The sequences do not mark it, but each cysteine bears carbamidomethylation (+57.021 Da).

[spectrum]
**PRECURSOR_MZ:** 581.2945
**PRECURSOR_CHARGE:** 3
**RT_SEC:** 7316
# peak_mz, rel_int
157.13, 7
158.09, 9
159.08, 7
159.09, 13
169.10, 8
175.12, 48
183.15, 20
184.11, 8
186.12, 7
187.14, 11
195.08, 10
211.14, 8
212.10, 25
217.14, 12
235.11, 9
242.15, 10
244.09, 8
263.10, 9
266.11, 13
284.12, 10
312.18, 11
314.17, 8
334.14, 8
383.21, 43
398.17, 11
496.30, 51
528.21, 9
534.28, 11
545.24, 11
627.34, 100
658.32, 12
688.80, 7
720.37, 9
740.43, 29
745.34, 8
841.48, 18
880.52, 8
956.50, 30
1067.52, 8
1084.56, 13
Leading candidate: NPADFLQDTIMLAHR (confidence 0.99)
PTMs: none
Formula: C76H120N22O23S
Theoretical neutral mass: 1740.8617 Da
Matched intensity: 80%
Cleavages seen: 12 of 14
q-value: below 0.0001
Source protein: Serine/threonine protein phosphatase (Rmet_0853, Q1LQ37)
Location: 69-83
Taxon: Cupriavidus metallidurans
Precursor neutral mass: 1740.862 Da
Order not fixed by the main ion series: N1-P2, A3-D4
Interpreted peaks:
y1	175.12
y2	312.18
y3	383.21
y4	496.30
y5	627.34
y5²⁺	314.17
y6	740.43
y7	841.48
y8	956.50
y9	1084.56
b2	212.10
b4	398.17
b5	545.24
b6	658.32
y1-NH3	158.09
y9-NH3	1067.52
b2-NH3	195.08
b3-NH3	266.11
b5-NH3	528.21
a2	184.11
int(PA)	169.10
int(DF-CO)	235.11
int(LQ)	242.15
int(QD)	244.09
int(DF)	263.10
int(PAD)	284.12
int(ADF)	334.14

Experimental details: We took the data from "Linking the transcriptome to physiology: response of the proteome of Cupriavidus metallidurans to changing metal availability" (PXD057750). The origin of the sample is Cupriavidus metallidurans CH34. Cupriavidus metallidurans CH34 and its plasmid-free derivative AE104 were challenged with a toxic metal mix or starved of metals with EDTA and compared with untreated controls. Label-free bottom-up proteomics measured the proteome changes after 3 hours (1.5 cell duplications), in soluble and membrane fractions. Conditions of this sample: medium: Tris-buffered mineral salt medium with sodium gluconate. Cleavage enzyme: trypsin. The spectra come from Orbitrap Exploris 480, and fragmentation was by HCD.